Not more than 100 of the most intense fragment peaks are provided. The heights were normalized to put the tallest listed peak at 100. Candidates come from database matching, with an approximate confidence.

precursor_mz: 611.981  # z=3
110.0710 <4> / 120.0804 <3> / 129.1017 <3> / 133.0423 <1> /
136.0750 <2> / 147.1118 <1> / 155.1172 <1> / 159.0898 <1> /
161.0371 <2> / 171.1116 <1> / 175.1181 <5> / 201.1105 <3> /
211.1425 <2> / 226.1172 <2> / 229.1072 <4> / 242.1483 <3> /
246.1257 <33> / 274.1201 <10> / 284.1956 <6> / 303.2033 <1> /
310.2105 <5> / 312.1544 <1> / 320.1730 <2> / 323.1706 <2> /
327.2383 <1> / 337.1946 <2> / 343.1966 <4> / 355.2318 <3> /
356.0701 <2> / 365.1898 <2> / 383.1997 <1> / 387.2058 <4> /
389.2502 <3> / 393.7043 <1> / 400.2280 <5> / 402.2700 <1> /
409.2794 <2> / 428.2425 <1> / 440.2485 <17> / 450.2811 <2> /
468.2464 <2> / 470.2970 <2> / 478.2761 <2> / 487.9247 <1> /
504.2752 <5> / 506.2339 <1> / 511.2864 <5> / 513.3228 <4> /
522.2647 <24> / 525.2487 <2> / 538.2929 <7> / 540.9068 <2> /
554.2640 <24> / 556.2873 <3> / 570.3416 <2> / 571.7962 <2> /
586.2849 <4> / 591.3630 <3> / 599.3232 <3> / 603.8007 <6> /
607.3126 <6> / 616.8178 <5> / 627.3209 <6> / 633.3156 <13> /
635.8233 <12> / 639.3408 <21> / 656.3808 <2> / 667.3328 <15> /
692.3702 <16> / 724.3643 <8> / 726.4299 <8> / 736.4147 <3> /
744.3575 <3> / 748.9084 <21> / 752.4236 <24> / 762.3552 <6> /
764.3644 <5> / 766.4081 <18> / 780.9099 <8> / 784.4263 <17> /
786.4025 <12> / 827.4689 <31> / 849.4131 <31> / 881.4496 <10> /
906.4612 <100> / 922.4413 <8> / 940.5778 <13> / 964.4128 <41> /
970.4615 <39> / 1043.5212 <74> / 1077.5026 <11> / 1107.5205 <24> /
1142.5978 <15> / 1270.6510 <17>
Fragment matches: 175.1181: y1+, 538.2929: y4+, 667.3328: y5+, 766.4081: y6+, 970.4615: y8+, 1107.5205: y9+, 554.2640: y9++, 603.8007: y10++, 724.3643: y13++, 780.9099: y14++, 274.1201: b2+, 387.2058: b3+, 320.1730: y2-H2O+, 906.4612: y8-CH4SO+, 1043.5212: y9-CH4SO+, 522.2647: y9-CH4SO++, 571.7962: y10-CH4SO++, 1270.6510: y12-CH4SO+, 692.3702: y13-CH4SO++, 748.9084: y14-CH4SO++, 133.0423: a1+, 246.1257: a2+, 242.1483: internal LGA, 284.1956: internal LLG, 355.2318: internal LLGA, 365.1898: internal GAVH, 110.0710: imm(H), 136.0750: imm(Y)
Proposed peptide: C(cam)ILLGAVHGM(ox)VESLYR (0.99)
Modifications: carbamidomethylation on C1 and oxidation on M10
Explained intensity: 53%
Bonds covered: 9 of 15
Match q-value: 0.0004
Protein: Acetohydroxy-acid reductoisomerase (PPAR00522_LOCUS1196, A0A7S0UNF4)
Location: 284-299
Stretches of unproven order: C1-I2, L4-A6, G9-M10, S13-Y15

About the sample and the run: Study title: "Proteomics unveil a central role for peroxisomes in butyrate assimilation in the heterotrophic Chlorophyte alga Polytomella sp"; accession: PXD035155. The origin of the sample is Polytomella sp. SAG 198.80. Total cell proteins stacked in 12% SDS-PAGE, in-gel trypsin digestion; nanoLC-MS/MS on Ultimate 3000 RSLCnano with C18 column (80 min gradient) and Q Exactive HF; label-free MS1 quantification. Experimental condition: strain: SAG 198.80; material: cells; medium: HAP medium with acetate (1 gC/L); time: exponential growth phase. Protein cleavage by trypsin. Measured on Q Exactive HF.